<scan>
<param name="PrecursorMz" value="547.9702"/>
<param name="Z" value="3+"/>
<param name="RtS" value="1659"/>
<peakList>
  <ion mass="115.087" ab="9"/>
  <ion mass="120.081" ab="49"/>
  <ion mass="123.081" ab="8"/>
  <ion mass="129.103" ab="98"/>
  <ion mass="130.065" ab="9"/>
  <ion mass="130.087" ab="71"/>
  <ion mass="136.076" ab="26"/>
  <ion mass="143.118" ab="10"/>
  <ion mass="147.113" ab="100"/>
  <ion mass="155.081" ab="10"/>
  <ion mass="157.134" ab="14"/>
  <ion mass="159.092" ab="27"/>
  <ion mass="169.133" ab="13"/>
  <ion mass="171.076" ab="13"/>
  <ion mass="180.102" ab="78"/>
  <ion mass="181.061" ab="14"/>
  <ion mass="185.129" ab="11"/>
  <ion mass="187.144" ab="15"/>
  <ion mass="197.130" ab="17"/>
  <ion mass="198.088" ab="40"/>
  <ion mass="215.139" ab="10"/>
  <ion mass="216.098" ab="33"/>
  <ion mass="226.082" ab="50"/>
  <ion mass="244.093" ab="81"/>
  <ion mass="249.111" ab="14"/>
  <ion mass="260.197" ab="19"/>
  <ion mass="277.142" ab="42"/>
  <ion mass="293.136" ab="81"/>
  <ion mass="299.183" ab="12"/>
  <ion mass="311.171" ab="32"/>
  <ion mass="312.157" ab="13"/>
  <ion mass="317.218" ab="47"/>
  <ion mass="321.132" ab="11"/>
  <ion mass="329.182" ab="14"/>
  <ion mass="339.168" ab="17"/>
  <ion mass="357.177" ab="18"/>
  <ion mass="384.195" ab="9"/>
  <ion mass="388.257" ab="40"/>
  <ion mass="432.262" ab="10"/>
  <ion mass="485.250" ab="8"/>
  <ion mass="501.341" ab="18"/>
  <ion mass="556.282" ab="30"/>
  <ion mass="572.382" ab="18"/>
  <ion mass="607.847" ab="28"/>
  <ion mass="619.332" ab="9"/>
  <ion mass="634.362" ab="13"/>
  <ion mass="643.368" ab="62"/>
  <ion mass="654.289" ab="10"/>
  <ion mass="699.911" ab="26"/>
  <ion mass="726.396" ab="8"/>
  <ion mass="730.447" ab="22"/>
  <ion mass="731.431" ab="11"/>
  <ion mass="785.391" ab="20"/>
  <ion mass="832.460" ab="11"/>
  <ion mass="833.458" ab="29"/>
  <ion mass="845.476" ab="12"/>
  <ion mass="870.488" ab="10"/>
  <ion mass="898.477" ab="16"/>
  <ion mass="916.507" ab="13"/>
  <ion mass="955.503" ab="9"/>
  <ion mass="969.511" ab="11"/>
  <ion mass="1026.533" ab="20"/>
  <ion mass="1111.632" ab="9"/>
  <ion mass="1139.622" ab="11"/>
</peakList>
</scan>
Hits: {"(+27.99)-NTLAARAADGTALAGLK": 0.90}
PTMs: formylation on the N-terminus
Formula: C69H120N22O24
Theoretical neutral mass: 1640.8846 Da
Mass error: +2.5 ppm
Matched intensity: 55%
Bond coverage: 12 of 16
From protein: Multifunctional fusion protein (rplJL, A0A0K2G9H7)
Protein positions: 55-71
Species: Nitrospira moscoviensis
Measured neutral mass: 1640.889 Da
Assigned peaks:
y1-H2O	129.103
y1-NH3	130.087
y1	147.113
internal-LA-CO	157.134
internal-LA	185.129
internal-TL-CO	187.144
internal-TL-H2O	197.130
internal-TL	215.139
a2	216.098
b2-H2O	226.082
b2	244.093
y2	260.197
internal-AAR	299.183
y3	317.218
a3	329.182
b3-H2O	339.168
b3	357.177
y4	388.257
y5	501.341
y6	572.382
y13^2	607.847
y14-H2O^2	634.362
y14^2	643.368
y15^2	699.911
b7	726.396
y8	730.447
y9	845.476
y10	916.507

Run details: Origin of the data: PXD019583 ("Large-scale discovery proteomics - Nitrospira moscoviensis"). The sample derives from Nitrospira moscoviensis. Recorded for this sample: strain: M-1; genome: NZ_CP011801.1; material: cells; medium: NOB mineral salts medium with nitrite; setting: membrane bioreactor, steady state; extract: membrane protein fraction (DDM solubilised). Digestion was done with trypsin. Spectra from Q Exactive.